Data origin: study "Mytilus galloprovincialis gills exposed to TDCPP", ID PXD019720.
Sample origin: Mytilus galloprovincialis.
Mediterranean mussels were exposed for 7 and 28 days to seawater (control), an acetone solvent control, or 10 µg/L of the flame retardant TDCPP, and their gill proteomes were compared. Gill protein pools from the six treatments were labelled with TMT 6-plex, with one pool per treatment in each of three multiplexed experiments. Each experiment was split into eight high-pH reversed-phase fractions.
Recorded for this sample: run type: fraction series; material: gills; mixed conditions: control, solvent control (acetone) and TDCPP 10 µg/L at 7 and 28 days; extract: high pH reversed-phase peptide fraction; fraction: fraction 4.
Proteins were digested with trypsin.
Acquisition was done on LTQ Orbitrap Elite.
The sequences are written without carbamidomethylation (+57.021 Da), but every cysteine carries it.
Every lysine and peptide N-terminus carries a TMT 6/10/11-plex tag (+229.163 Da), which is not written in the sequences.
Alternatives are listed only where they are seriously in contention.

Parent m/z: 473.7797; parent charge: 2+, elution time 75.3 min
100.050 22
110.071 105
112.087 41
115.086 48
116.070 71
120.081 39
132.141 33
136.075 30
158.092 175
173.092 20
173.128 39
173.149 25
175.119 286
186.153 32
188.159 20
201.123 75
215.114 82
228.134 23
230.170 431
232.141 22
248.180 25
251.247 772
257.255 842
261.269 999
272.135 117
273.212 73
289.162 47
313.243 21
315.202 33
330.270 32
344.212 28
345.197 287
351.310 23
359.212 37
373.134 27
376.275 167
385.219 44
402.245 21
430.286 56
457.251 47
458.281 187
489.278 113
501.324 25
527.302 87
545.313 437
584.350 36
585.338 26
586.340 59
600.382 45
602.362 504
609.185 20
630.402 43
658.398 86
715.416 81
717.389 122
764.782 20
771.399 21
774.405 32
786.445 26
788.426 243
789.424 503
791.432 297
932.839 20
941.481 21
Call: DISLGGR
How sure: very high, 98%
Monoisotopic mass: 945.5446 Da
Error: +0.2 ppm
Bond coverage: 6 of 6
Observed mass: 945.545 Da
Order not shown by the fragments: none
Peak identities: 175.12: y1 +R, 232.14: y2 +G, 289.16: y3 +G, 402.25: y4 +L, 489.28: y5 +S, 602.36: y6 +I, 345.20: b1 +D, 458.28: b2 +I, 545.31: b3 +S, 658.40: b4 +L, 715.42: b5 +G, 158.09: y1-NH3, 215.11: y2-NH3, 272.14: y3-NH3, 385.22: y4-NH3, 584.35: y6-H2O, 585.34: y6-NH3, 527.30: b3-H2O, 430.29: a2, 630.40: a4, 228.13: LGG internal, 112.09: Imm-R-NH3, 230.17: whole tag